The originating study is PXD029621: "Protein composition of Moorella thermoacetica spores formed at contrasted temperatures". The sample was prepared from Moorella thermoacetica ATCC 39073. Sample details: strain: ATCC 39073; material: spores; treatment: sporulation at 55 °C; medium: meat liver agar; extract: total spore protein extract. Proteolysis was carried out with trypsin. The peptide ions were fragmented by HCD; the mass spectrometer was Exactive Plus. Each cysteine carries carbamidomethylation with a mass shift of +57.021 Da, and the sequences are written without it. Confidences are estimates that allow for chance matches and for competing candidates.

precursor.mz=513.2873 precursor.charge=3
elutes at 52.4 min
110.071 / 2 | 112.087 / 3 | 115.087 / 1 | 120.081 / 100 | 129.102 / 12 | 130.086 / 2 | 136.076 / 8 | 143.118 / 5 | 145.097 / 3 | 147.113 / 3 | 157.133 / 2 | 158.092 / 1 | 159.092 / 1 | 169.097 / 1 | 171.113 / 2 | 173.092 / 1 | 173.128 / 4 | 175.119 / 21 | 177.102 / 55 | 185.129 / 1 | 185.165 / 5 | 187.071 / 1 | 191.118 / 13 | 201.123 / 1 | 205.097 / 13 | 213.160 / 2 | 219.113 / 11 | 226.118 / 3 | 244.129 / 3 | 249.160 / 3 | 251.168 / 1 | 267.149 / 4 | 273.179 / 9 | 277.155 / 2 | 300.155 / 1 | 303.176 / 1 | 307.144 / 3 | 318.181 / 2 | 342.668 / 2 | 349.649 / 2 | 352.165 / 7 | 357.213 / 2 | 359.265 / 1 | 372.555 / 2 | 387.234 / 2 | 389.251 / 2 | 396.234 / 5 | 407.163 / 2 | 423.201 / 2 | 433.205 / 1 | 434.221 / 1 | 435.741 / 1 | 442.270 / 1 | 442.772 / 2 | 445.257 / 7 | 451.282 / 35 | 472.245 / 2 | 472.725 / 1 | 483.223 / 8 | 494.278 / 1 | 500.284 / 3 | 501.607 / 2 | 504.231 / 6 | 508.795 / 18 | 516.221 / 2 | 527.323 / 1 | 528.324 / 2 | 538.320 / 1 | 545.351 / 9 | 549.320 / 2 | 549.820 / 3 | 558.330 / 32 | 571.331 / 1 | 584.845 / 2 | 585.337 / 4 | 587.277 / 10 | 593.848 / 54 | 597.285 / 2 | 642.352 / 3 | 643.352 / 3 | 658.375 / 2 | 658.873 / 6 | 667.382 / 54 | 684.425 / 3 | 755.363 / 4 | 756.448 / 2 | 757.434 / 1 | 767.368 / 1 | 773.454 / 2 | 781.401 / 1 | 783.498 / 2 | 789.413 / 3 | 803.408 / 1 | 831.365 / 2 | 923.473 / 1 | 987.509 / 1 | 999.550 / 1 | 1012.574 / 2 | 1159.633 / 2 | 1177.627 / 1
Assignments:
* 112.087 = immonium R-NH3
* 120.081 = immonium F
* 143.118 = int AV-CO
* 158.092 = y1-NH3
* 171.113 = int AV
* 175.119 = y1
* 177.102 = a2
* 191.118 = int FA-CO
* 205.097 = b2
* 219.113 = int FA
* 244.129 = int DK
* 273.179 = y4++
* 318.181 = int FAV
* 352.165 = b3
* 357.213 = int DKL
* 387.234 = y6++
* 396.234 = y10+++
* 423.201 = b4
* 433.205 = int FAVD
* 442.772 = y7-NH3++
* 445.257 = y11+++
* 451.282 = y7++
* 494.278 = y12+++
* 500.284 = y8-NH3++
* 508.795 = y8++
* 528.324 = y4-NH3
* 545.351 = y4
* 549.320 = y9-H2O++
* 549.820 = y9-NH3++
* 558.330 = y9++
* 584.845 = y10-H2O++
* 585.337 = y10-NH3++
* 593.848 = y10++
* 643.352 = y5-NH3
* 658.375 = y11-H2O++
* 658.873 = y11-NH3++
* 667.382 = y11++
* 773.454 = y6
* 999.550 = y8-NH3
Top candidate: GFFAVDKLDTLRR 99%
Error: -0.8 ppm
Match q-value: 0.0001
Order not shown by the fragments: L8-D9, T10-R12